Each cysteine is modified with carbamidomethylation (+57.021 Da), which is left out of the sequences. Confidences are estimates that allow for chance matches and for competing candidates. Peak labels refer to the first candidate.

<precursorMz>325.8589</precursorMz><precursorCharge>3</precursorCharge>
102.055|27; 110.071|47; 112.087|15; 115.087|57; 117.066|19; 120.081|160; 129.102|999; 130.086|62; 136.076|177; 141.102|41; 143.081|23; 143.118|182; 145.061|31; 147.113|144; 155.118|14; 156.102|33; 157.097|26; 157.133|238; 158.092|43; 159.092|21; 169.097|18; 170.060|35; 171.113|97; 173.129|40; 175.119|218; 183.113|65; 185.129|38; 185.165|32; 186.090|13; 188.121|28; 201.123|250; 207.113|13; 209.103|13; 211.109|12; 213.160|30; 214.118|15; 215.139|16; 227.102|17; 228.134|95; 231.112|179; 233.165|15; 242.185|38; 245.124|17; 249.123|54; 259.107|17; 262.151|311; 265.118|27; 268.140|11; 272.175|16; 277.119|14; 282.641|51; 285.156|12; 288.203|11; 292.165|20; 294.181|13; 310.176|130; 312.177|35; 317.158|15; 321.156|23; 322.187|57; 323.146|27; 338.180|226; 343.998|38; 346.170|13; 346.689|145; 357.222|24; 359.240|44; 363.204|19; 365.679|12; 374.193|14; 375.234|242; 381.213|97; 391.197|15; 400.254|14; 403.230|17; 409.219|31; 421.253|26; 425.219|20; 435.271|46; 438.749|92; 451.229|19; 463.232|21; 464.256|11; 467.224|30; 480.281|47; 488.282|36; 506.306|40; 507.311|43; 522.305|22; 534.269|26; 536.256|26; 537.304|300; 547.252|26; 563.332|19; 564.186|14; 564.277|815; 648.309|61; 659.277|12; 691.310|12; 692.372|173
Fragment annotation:
* 175.119 = y1
* 338.180 = y2
* 467.224 = y3
* 564.277 = y4
* 282.641 = y4++
* 692.372 = y5
* 346.689 = y5++
* 403.230 = y6++
* 438.749 = y7++
* 171.113 = b2
* 158.092 = y1-NH3
* 321.156 = y2-NH3
* 547.252 = y4-NH3
* 143.118 = a2
* 488.282 = p++
* 102.055 = imm. E
* 112.087 = imm. R-NH3
* 136.076 = imm. Y
Likeliest peptide: VAIKPEYR (confidence 99%)
Formula: C45H74N12O12
Intensity explained: 32%
Backbone bonds with an ion: 7 of 7
From protein: UBA domain-containing protein (AXG93_150s1030, A0A176WDX5)
Residues: 85-92
Organism: Marchantia polymorpha
Stretches of unproven order: none

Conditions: The material is from Marchantia polymorpha. The sample: run type: fraction series; material: thallus with rhizoids; pooled conditions: Tak-1, Tak-2, Mpfer-1, Mpmri-1; extract: strong cation exchange fractionation; fraction: SCX fraction 8. Protease: trypsin. Tandem mass spectra were obtained on Q Exactive Plus by means of HCD fragmentation.